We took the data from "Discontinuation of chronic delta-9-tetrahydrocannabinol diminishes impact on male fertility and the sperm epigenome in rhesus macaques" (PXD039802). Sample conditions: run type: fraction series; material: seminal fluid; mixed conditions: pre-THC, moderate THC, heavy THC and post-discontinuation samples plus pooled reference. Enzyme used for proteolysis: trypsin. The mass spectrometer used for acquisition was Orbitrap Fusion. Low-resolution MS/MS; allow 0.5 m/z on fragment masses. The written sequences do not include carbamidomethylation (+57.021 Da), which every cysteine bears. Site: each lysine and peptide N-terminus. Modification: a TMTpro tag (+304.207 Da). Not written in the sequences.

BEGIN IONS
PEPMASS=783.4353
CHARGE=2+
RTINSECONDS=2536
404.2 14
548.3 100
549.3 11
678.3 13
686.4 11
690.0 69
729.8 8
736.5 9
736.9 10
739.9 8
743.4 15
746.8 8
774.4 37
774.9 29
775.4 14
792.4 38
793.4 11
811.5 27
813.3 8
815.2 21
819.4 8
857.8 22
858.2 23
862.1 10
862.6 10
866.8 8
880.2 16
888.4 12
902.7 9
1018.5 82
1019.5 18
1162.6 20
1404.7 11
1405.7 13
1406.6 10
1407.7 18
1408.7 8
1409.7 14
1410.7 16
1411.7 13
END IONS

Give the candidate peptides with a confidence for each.
VCNNPEPK
Est. probability: 0.95

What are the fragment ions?
404.2 [b(1)+] | 548.3 [y(2)+] | 549.3 [y(2)+ 13C] | 678.3 [b(3)+] | 792.4 [b(4)+] | 793.4 [b(4)+ 13C] | 888.4 [y(5)+] | 1018.5 [b(6)+] | 1019.5 [b(6)+ 13C] | 1162.6 [y(7)+]